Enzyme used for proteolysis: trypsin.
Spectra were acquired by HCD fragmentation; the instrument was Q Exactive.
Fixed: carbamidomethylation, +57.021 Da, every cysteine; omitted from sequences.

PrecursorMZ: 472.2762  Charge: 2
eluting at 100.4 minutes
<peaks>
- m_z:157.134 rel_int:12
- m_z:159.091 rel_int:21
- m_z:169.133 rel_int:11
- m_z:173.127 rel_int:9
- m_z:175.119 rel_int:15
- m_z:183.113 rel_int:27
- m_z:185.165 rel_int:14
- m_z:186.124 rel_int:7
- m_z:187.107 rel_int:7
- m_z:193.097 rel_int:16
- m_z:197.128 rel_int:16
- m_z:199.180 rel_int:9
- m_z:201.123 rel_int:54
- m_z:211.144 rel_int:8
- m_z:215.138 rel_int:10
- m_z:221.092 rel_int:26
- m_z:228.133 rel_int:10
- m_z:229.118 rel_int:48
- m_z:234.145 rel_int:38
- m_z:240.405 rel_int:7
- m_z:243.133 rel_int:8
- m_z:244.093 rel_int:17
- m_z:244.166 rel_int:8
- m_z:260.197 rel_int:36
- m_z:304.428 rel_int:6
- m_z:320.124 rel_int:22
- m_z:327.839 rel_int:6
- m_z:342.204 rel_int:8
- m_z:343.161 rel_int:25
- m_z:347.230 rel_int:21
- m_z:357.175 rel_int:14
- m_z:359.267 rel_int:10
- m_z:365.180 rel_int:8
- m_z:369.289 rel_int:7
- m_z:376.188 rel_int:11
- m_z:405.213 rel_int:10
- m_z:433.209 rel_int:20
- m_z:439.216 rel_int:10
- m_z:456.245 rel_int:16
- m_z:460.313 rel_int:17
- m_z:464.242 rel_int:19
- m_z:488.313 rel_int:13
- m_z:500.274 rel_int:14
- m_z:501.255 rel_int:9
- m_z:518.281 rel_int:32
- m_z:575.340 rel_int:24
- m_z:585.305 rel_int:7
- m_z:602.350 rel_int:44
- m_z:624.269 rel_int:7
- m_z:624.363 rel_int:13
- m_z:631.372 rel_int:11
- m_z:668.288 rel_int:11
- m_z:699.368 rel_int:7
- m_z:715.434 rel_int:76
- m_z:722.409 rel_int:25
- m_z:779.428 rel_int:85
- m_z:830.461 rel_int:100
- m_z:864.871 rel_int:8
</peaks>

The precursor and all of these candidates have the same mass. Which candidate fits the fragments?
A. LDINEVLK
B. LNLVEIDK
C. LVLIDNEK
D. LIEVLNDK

Final answer: A, LDINEVLK. Counting the matched b and y ions gives 9 for A, 2 for B, 1 for C and 2 for D.

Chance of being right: 99%
Peak assignments: a2 (201.12), IN internal (228.13), b2 (229.12), NE internal (244.09), y2 (260.20), b3 (342.20), DIN internal (343.16), INE internal (357.18), y3 (359.27), b4-NH3 (439.22), b4 (456.25), y4 (488.31), y5 (602.35), y6 (715.43), b7-H2O (779.43), y7 (830.46)
Further peaks fit a co-eluting peptide: YGFDLISK (2+, m/z 471.75): b2 (221.09), y2 (234.15), y3 (347.23), y4 (460.31), y5 (575.34), y6 (722.41)